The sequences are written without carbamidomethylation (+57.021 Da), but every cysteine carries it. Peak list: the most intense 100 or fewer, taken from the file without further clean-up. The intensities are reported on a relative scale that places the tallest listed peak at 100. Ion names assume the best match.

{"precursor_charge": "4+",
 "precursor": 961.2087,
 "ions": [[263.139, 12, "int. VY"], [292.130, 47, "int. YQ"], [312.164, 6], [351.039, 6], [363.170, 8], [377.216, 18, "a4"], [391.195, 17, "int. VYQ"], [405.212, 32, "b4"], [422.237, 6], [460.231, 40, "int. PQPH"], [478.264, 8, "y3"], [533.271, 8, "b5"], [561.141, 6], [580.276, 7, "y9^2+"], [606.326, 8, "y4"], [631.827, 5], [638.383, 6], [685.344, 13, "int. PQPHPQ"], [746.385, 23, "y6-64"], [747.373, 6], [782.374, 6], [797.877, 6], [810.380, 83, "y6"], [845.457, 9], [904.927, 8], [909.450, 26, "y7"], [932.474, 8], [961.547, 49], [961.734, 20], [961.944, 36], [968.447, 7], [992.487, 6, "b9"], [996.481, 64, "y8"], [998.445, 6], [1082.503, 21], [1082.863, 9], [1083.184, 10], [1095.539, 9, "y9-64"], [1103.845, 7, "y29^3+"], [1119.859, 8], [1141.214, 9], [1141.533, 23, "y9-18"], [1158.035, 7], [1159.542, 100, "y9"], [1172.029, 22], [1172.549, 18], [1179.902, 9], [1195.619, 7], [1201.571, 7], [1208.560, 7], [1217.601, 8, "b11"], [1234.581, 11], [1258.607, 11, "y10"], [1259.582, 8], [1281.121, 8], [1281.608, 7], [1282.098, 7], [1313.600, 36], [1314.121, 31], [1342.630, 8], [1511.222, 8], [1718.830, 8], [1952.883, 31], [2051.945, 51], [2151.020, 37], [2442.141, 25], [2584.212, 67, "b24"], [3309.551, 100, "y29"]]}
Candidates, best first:
1. AAVYQPQPHPQPPPYGHCVTDSGVVYSVGM[Oxidation]QW[Dioxidation]LK - low, 40%
Precursor neutral mass: 3840.806 Da

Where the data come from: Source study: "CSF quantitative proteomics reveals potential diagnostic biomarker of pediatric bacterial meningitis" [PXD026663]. Species: Homo sapiens. Label-free proteomics of cerebrospinal fluid from children with bacterial meningitis, viral meningitis and non-infected hospital controls. The aim is to find proteins that distinguish bacterial meningitis from the other groups as diagnostic biomarkers. Experimental condition: material: cerebrospinal fluid. The peptides come from proteins digested with trypsin. Data acquired on Q Exactive. Charge deconvolution was applied to those fragments whose charge was readable.